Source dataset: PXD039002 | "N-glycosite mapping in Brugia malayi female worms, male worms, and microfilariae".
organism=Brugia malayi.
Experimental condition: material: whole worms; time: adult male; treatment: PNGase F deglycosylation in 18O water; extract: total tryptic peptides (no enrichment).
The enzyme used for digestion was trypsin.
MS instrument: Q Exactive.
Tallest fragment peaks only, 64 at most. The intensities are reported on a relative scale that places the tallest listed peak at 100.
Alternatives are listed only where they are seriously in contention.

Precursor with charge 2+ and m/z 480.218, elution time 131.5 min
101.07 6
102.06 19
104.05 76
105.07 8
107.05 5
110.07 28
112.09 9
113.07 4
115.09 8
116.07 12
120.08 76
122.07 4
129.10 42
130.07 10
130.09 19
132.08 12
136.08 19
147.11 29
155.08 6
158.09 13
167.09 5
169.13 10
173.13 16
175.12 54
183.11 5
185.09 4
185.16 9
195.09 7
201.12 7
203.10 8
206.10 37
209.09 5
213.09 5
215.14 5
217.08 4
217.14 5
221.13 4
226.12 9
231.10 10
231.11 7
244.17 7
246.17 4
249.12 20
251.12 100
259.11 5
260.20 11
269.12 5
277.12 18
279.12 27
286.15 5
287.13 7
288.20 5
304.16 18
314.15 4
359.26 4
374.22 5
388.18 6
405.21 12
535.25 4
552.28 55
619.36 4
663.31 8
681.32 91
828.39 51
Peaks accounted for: 102.06 is Imm-E; 104.05 is Imm-M; 112.09 is Imm-R-NH3; 120.08 is Imm-F; 158.09 is y1-NH3; 175.12 is y1; 203.10 is internal TE-CO; 213.09 is internal TE-H2O; 221.13 is internal FT-CO; 231.10 is internal TE; 231.11 is internal FT-H2O; 249.12 is internal FT; 251.12 is a2; 259.11 is internal FE-H2O; 277.12 is internal FE; 279.12 is b2; 286.15 is y2-H2O; 287.13 is y2-NH3; 304.16 is y2; 388.18 is y3-NH3; 405.21 is y3; 535.25 is y4-NH3; 552.28 is y4; 663.31 is y5-H2O; 681.32 is y5; 828.39 is y6
Putative peptide: MFEFTER
Match confidence: 0.99
Bonds covered: 6 of 6 | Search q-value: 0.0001 | Order taken from the database: none